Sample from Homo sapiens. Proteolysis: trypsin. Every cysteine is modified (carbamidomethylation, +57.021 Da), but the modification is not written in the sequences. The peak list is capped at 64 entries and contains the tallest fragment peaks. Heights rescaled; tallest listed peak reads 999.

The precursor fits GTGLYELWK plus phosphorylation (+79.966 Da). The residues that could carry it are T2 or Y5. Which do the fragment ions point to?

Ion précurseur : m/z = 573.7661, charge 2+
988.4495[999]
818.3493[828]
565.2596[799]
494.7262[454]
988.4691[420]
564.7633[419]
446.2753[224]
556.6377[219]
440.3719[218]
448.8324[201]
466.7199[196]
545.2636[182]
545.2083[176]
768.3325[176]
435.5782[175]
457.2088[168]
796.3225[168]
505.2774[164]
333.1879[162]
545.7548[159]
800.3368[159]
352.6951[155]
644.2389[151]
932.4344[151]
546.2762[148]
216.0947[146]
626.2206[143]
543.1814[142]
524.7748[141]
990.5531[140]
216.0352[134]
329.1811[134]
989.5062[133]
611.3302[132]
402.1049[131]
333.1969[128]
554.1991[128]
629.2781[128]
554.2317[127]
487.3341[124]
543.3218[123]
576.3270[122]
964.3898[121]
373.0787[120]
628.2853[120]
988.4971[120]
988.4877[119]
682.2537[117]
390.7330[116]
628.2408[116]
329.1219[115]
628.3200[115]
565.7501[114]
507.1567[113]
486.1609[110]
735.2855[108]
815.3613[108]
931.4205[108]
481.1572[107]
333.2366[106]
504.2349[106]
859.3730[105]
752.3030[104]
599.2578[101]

y_7(2+) at 494.7262, y_5 at 818.3493 and y_7 at 988.4495 can be matched with the modification on Y5, but not with it on T2. The site of modification is Y5; the peptide is GTGLY[Phospho]ELWK.

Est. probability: 99%
Peak identities: [(216.0947, "b_3"), (329.1811, "b_4"), (333.1879, "y_2"), (373.0787, "internal Y[Phospho]E"), (446.2753, "y_3"), (457.2088, "y_6-H2O(2+)"), (486.1609, "internal LY[Phospho]E"), (494.7262, "y_7(2+)"), (524.7748, "p-H3PO4(2+)"), (543.1814, "internal GLY[Phospho]E"), (545.2636, "y_8(2+)"), (554.1991, "b_5-H2O"), (564.7633, "p-H2O(2+)"), (565.2596, "p-NH3(2+)"), (796.3225, "b_7-H2O"), (800.3368, "y_5-H2O"), (818.3493, "y_5"), (931.4205, "y_6"), (988.4495, "y_7")]